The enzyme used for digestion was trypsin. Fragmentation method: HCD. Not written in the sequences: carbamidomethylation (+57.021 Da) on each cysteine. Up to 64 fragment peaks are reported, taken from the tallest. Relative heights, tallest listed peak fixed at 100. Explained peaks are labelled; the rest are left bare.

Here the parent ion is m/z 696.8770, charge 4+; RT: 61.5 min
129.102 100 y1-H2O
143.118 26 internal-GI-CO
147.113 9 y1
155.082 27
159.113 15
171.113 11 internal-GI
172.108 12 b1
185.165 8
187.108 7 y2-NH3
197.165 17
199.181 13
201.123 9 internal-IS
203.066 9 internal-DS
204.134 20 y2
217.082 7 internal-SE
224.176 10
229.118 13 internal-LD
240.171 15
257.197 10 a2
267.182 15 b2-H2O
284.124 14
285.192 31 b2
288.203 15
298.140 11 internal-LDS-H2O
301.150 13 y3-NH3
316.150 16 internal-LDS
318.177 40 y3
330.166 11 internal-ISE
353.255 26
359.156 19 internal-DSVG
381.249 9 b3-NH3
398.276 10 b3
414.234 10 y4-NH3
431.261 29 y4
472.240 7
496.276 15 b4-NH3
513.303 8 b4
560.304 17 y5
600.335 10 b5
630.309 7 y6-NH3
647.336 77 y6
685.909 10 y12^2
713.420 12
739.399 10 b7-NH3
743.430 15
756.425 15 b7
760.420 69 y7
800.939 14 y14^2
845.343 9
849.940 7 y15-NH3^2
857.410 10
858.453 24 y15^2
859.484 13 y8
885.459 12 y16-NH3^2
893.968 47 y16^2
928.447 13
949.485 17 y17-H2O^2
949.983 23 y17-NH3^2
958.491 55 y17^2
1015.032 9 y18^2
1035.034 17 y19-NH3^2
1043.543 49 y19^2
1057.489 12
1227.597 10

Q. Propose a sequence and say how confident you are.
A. [Carbamyl]-KILDSVGIEADDDRLNKVISELNGK
Match confidence: 99%